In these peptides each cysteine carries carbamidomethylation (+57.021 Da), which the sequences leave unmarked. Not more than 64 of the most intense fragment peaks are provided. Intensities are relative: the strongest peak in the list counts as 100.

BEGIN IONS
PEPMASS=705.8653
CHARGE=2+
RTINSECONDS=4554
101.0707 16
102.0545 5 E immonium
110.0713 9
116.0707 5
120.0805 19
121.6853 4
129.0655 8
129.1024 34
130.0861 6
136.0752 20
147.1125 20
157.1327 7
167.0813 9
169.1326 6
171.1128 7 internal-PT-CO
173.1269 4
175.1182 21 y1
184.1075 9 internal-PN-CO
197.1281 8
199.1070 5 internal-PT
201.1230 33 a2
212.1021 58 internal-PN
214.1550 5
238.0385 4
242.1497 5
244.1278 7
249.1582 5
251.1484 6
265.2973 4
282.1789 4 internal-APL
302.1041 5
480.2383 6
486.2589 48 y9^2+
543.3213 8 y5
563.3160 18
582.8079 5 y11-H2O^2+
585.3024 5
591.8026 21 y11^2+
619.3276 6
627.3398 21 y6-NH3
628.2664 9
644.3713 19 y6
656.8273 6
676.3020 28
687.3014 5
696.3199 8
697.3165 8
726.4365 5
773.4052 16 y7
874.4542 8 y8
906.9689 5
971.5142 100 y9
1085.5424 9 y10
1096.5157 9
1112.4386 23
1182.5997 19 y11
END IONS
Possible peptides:
1. DIPNPTETSAPLR 0.99
Mods: none | Chemical formula: C60H99N17O22 | Error: +0.7 ppm | Measured neutral mass: 1409.716 Da

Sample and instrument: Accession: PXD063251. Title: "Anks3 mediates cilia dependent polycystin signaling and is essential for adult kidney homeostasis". The sample material stems from Mus musculus. The sample: strain: Pkd1 flox/flox; Pax8rtTA; TetOCre; material: primary kidney cell culture; extract: anti-Anks3 immunoprecipitate, 75 kDa gel band. Digested with trypsin. The peptides were measured on Q Exactive Plus.